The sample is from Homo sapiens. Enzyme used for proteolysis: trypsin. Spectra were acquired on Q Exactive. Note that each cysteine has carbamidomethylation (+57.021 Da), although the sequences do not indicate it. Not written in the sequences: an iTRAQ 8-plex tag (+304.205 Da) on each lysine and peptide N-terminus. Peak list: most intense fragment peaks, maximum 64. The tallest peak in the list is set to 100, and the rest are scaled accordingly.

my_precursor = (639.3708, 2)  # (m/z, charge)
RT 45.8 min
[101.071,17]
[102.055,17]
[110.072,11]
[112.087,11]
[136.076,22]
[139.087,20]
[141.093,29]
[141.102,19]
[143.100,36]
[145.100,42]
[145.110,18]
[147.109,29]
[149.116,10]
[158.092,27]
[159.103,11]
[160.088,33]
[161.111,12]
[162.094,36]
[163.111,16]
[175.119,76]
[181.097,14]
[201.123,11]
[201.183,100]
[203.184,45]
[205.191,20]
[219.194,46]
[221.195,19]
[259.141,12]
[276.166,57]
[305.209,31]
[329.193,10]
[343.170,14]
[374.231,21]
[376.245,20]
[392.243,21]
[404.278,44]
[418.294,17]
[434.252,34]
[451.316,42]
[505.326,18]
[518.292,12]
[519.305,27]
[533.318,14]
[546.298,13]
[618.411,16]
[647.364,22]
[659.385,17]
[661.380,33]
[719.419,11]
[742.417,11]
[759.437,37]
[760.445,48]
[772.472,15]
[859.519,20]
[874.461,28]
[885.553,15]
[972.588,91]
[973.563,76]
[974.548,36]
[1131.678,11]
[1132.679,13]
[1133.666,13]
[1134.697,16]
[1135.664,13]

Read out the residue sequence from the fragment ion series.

For precursor m/z 639.3708 and charge 2+: neutral mass 1276.727 Da.

We read the y series from the C-terminus, starting from water plus a proton (19.018):
y1 175.119: +156.101 = R
y2 276.166: +101.047 = T
y4 518.292: +242.126 = a gap that may be E + L/I (this step gives no order)
y6 759.437: +241.145 = a gap that may be L/I + Q (this step gives no order)
y7 874.461: +115.024 = D
The gap from the last y ion to the whole peptide (MH+) is 403.27, which corresponds to V with the terminal +304.21

b fragments, read from the N-terminus, starting with one proton (1.007):
b1 404.278: +403.271 = V with the terminal +304.21
b2 519.305: +115.027 = D
b3 647.364: +128.059 = Q
b4 760.445: +113.081 = L/I

So far the sequence reads VDQL<242.126>TR, with masses in place of the unread parts. Each L may be isoleucine.

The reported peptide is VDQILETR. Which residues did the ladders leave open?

LE accounts for the 242.126 gap (calc. 242.127).
Calculated mass 1276.729 Da; observed 1276.727 Da.

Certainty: almost certain
Fragment annotation: {"101.071": "Q immonium", "102.055": "E immonium", "112.087": "R-NH3 immonium", "158.092": "y_1-NH3", "175.119": "y_1", "259.141": "y_2-NH3", "276.166": "y_2", "305.209": "whole tag", "404.278": "b_1", "518.292": "y_4", "519.305": "b_2", "647.364": "b_3", "742.417": "y_6-NH3", "759.437": "y_6", "760.445": "b_4", "874.461": "y_7"}